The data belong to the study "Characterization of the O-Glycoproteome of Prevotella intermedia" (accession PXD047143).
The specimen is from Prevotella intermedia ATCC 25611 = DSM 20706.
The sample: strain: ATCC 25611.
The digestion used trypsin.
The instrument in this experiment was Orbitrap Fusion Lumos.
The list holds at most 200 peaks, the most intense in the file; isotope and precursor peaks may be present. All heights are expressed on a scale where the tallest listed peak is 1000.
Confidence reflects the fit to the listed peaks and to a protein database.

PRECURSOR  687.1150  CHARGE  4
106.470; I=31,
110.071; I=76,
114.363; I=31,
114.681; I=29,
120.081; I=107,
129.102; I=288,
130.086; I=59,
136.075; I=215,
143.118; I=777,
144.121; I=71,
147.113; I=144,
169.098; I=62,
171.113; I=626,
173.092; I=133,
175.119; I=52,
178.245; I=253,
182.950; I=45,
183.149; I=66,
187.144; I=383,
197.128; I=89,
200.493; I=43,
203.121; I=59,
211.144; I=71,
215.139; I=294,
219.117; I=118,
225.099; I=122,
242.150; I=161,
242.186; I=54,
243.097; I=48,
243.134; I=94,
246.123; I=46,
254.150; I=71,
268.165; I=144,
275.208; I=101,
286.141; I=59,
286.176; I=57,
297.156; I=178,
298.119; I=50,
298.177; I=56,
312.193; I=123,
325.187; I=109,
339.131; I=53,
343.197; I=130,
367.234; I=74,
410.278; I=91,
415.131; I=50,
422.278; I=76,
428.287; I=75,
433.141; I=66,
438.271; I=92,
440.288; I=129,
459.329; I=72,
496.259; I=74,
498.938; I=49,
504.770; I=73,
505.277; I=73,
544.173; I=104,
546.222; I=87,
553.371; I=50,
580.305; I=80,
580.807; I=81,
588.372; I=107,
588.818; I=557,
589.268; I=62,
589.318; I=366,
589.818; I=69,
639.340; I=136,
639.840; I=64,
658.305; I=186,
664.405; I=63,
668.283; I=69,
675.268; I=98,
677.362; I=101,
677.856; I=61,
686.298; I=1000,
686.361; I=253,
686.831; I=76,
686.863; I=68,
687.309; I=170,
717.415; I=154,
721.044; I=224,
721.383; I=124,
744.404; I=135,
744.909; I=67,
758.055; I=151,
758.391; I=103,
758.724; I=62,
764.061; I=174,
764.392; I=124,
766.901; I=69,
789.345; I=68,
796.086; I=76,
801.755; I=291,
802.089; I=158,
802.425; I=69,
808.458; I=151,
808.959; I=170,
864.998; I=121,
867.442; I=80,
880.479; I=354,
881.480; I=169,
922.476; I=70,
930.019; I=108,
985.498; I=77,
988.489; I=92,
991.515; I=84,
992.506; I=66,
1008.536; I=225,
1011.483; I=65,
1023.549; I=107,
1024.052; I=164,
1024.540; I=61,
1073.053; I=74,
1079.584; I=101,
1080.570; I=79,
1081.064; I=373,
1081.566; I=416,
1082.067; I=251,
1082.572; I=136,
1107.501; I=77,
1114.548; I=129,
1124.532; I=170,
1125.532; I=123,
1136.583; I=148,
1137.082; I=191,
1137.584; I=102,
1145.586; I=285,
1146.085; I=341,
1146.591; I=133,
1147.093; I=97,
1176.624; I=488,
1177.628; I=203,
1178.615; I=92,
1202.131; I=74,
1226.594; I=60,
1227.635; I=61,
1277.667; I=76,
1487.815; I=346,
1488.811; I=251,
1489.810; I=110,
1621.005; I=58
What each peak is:
y(1) 147.113
y(2) 275.208
y(4) 459.329
y(5) 588.372
y(6) 717.415
y(7) 880.479
y(8) 1008.536
y(8)^2 504.770
y(10) 1176.624
y(10)^2 588.818
y(11) 1277.667
y(11)^2 639.340
y(13) 1487.815
y(13)^2 744.404
y(14)^2 808.458
y(15)^2 864.998
y(18)^2 1023.549
y(19)^2 1081.064
y(19)^3 721.044
y(20)^2 1145.586
y(20)^3 764.061
y(21)^2 1202.131
y(21)^3 801.755
b(2) 171.113
b(3) 242.150
b(4) 343.197
y(1)-H2O 129.102
y(1)-NH3 130.086
y(5)-NH3^2 286.176
y(8)-NH3 991.515
y(8)-NH3^2 496.259
y(10)-NH3^2 580.305
y(20)-H2O^2 1136.583
b(4)-H2O 325.187
b(5)-H2O 438.271
a(2) 143.118
int(PA) 169.098
int(AT) 173.092
int(PL-CO) 183.149
int(TL-CO) 187.144
int(TL-H2O) 197.128
int(PL) 211.144
int(TL) 215.139
int(IK) 242.186
int(LE) 243.134
int(PAQ) 297.156
int(PLT) 312.193
int(EDGM) 433.141
int(KPLT) 440.288
imm. Y 136.075
a(2) M+1 144.121
y(10)-NH3^2 M+1 580.807
y(10)^2 M+1 589.318
y(10)^2 M+2 589.818
y(11)^2 M+1 639.840
y(19)^3 M+1 721.383
y(13)^2 M+1 744.909
y(20)^3 M+1 764.392
y(21)^3 M+1 802.089
y(21)^3 M+2 802.425
y(14)^2 M+1 808.959
y(7) M+1 881.480
y(18)^2 M+1 1024.052
y(19)^2 M+1 1081.566
y(19)^2 M+2 1082.067
y(19)^2 M+3 1082.572
y(20)-H2O^2 M+1 1137.082
y(20)-H2O^2 M+2 1137.584
y(20)^2 M+1 1146.085
y(20)^2 M+2 1146.591
y(20)^2 M+3 1147.093
y(10) M+1 1177.628
y(13) M+1 1488.811
y(13) M+2 1489.810
Likeliest peptide: GLATLEDGMEIKPLTPAQYEEALKK
Match probability: 99%
Other possibilities: none
Molecular formula: C122H201N29O40S; Explained intensity: 67%